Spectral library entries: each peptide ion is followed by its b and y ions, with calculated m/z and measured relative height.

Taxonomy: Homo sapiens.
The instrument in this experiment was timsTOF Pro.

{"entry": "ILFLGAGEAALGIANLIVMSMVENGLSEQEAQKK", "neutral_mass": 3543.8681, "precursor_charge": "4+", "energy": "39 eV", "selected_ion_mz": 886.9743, "mzs": [374.244, 403.266, 474.303, 615.386, 672.408, 730.373, 904.930, 943.525, 954.464, 1011.006, 1056.609, 1113.630, 1124.569, 1160.088, 1245.141, 1297.751], "intensities": [55, 36, 48, 12, 64, 57, 26, 57, 100, 81, 61, 12, 42, 84, 56, 48], "label": ["b3", "y3", "y4", "b6", "b7", "y13++", "y16++", "b10", "y17++", "y18++", "b11", "b12", "y20++", "y21++", "y23++", "b14"]}

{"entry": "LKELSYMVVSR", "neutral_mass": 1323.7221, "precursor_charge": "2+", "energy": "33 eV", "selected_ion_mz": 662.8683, "mzs": [262.151, 361.219, 371.229, 460.288, 484.313, 571.345, 591.328, 754.392, 841.424, 865.449, 954.508, 964.517, 1063.586, 1083.550, 1211.645], "intensities": [37, 30, 42, 60, 13, 15, 22, 27, 100, 12, 37, 28, 12, 68, 21], "label": ["y2", "y3", "b3", "y4", "b4", "b5", "y5", "y6", "y7", "b7", "y8", "b8", "b9", "y9", "y10"]}

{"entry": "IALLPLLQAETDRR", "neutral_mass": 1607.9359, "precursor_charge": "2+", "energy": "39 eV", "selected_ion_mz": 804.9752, "mzs": [298.213, 331.220, 411.297, 446.247, 508.349, 547.295, 862.576, 1062.656, 1198.654, 1278.730, 1311.738], "intensities": [71, 100, 77, 49, 55, 12, 10, 50, 10, 80, 28], "label": ["b3", "y2", "b4", "y3", "b5", "y4", "b8", "b10", "y10", "b12", "y11"]}

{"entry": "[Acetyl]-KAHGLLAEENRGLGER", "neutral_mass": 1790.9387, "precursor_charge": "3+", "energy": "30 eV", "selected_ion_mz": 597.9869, "mzs": [379.209, 530.263, 622.323, 631.336, 707.376, 716.389, 744.900, 775.905, 801.433, 991.521], "intensities": [61, 93, 65, 80, 100, 27, 66, 93, 57, 64], "label": ["b3", "y9++", "y11++", "b11++", "y13++", "b13++", "b14++", "y14++", "y7", "b9"]}

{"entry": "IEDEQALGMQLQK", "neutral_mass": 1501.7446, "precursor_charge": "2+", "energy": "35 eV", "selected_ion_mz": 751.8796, "mzs": [243.134, 358.161, 388.255, 487.203, 516.314, 615.262, 647.354, 686.299, 704.376, 799.383, 817.460, 888.497, 987.445, 1228.588, 1260.625, 1389.668], "intensities": [74, 70, 72, 54, 83, 28, 99, 16, 64, 61, 100, 14, 28, 41, 46, 33], "label": ["b2", "b3", "y3", "b4", "y4", "b5", "y5", "b6", "y6", "b7", "y7", "y8", "b9", "b11", "y11", "y12"]}

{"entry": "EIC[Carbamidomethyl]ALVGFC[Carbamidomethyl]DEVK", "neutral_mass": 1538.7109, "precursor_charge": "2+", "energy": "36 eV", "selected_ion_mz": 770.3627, "mzs": [375.224, 403.165, 474.202, 490.251, 587.286, 650.281, 686.354, 797.350, 854.371, 953.440, 1050.475, 1066.524, 1137.561, 1297.592], "intensities": [50, 32, 46, 19, 54, 74, 7, 46, 100, 19, 49, 19, 65, 14], "label": ["y3", "b3", "b4", "y4", "b5", "y5", "b6", "y6", "y7", "y8", "b9", "y9", "y10", "y11"]}

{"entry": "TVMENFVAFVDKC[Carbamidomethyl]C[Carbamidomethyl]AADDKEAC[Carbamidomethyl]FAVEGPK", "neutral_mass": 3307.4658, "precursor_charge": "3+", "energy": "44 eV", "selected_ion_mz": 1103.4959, "mzs": [575.249, 618.308, 675.822, 691.345, 722.318, 804.372, 821.386, 892.423, 978.471, 1037.439, 1101.487, 1209.032, 1235.609, 1244.551, 1253.587, 1294.085, 1424.641, 1440.129, 1465.663], "intensities": [64, 12, 51, 100, 49, 13, 82, 67, 41, 47, 13, 17, 12, 77, 62, 51, 53, 95, 53], "label": ["b5", "y11++", "y12++", "b12++", "b6", "y15++", "b7", "b8", "y9", "b18++", "b19++", "y21++", "y11", "y22++", "b11", "y23++", "y25++", "b25++", "y13"]}

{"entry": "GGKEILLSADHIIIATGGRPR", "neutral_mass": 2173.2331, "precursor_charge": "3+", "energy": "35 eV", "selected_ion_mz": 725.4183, "mzs": [272.172, 372.188, 485.272, 485.294, 542.316, 598.356, 643.363, 653.373, 688.891, 711.440, 732.408, 788.950, 827.485, 845.480, 845.492, 902.034, 966.555], "intensities": [27, 44, 95, 63, 57, 42, 99, 59, 58, 76, 95, 100, 56, 27, 58, 42, 39], "label": ["y2", "b4", "b5", "y4", "y5", "b6", "y6", "y12++", "y13++", "b7", "y14++", "y15++", "y8", "b17++", "y16++", "y17++", "y18++"]}